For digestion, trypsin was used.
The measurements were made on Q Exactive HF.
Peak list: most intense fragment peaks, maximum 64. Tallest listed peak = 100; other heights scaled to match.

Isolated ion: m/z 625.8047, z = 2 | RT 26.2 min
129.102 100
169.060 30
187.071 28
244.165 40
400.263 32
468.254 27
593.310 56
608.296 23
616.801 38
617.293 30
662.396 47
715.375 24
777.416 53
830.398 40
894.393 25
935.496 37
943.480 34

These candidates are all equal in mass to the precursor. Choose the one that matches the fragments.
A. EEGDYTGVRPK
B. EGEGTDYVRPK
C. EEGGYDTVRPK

EGEGTDYVRPK (B). b and y ions matched in the spectrum: 4 for A, 7 for B and 4 for C.

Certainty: 0.99
Identified fragments: y2 (244.165) | y3 (400.263) | y5 (662.396) | y6 (777.416) | y8 (935.496) | y8²⁺ (468.254) | b2 (187.071) | y1-H2O (129.102) | b2-H2O (169.060) | precursor-H2O²⁺ (616.801) | precursor-NH3²⁺ (617.293)